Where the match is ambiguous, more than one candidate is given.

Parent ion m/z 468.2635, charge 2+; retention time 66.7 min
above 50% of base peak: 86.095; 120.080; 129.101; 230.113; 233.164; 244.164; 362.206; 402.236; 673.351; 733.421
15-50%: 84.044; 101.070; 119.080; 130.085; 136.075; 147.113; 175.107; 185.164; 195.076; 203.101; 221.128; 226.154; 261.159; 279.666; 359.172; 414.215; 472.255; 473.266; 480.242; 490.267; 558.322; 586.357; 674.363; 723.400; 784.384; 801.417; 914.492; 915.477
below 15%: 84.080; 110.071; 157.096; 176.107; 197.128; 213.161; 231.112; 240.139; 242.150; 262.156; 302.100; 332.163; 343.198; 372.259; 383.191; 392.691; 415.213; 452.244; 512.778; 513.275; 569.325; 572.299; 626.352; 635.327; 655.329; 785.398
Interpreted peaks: 147.113 = y1 +K; 402.236 = y4 +PGT; 473.266 = y5 +A; 586.357 = y6 +L; 733.421 = y7 +F; 203.101 = b2 +TT; 129.101 = y1-H2O; 130.085 = y1-NH3; 569.325 = y6-NH3; 332.163 = b3-H2O; 175.107 = a2; 362.206 = int(TFL); 84.080 = Imm-K-NH3; 86.095 = Imm-L/I; 120.080 = Imm-F
Plausible peptides:
* TTFLAPGTK 0.99
Mods: none | Molecular formula: C43H70N10O13 | Share of listed intensity explained: 38% | Bond coverage: 5 of 8 | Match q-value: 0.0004 | Precursor neutral mass: 934.512 Da | Order not shown by the fragments: P6-T8

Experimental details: Conditions of this sample: organism: Saccharomyces cerevisiae. Digested with trypsin. MS2 fragmentation method: HCD.